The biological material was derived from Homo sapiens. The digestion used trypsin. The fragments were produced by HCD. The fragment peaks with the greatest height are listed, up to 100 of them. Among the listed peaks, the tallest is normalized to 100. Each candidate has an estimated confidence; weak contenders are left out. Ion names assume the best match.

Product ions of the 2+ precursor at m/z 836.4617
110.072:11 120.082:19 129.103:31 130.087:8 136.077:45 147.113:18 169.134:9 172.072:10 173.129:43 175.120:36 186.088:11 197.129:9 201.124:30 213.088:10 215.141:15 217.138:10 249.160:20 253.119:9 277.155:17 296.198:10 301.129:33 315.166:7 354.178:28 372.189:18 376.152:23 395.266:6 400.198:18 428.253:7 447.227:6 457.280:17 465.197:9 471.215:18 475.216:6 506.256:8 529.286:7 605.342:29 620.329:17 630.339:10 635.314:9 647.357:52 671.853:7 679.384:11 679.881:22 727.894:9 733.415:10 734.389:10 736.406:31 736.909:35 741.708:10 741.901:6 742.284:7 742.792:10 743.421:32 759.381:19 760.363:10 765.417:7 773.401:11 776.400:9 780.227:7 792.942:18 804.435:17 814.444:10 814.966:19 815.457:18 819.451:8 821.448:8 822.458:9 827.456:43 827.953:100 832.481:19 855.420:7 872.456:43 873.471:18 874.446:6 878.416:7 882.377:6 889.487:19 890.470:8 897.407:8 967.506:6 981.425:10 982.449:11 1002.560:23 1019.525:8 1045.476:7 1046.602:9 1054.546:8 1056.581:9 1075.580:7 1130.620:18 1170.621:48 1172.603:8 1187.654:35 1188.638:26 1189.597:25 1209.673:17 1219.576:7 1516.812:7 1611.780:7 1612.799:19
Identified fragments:
175.120	y1 +R
647.357	y5
776.400	y6 +E
889.487	y7 +L
1002.560	y8 +I
1130.620	y9 +Q
1187.654	y10 +G
679.384	y12²⁺ +GL
736.406	y13²⁺ +N
792.942	y14²⁺ +I
201.124	b2 +SI
315.166	b3 +N
372.189	b4 +G
529.286	y4-NH3
630.339	y5-NH3
759.381	y6-NH3
872.456	y7-NH3
1170.621	y10-NH3
727.894	y13-NH3²⁺
354.178	b4-H2O
765.417	b8-H2O
173.129	a2
827.456	p-H2O²⁺
827.953	p-NH3²⁺
736.909	y13²⁺+i
Best candidate: SINGLGQILETQRSR
Estimated probability: 0.99
Close rivals: none close
Modified residues: none | Molecular formula: C69H122N24O24 | Monoisotopic mass: 1670.9064 Da | Error: +1.5 ppm | Bonds covered: 11 of 14 | Measured neutral mass: 1670.909 Da